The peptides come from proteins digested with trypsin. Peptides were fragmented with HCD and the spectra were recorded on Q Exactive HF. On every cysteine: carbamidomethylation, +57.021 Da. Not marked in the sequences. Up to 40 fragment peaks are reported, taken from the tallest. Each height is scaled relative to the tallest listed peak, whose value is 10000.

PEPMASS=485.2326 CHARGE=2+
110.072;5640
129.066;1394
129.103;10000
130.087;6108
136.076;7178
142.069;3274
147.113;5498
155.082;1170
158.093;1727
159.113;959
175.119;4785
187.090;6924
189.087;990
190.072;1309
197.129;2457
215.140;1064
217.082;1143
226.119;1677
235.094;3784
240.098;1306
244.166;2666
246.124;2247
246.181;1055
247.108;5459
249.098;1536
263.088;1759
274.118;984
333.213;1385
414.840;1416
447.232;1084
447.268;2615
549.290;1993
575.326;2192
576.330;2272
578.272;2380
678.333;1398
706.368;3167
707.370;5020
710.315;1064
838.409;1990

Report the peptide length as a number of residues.
8 residues.

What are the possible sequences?
  QYESESVK (0.99)

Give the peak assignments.
129.103 (y1-H2O) | 130.087 (y1-NH3) | 136.076 (immonium Y) | 147.113 (y1) | 246.181 (y2) | 274.118 (b2-H2O) | 333.213 (y3) | 549.290 (y5) | 678.333 (y6)

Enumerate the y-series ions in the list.
y1, y2, y3, y5 and y6.

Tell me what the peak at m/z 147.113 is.
The annotation at m/z 147.113 is y1, which stands for the last residue (K), charge 1+.

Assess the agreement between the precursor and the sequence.
Error +5.7 ppm vs. calculated m/z 485.2298.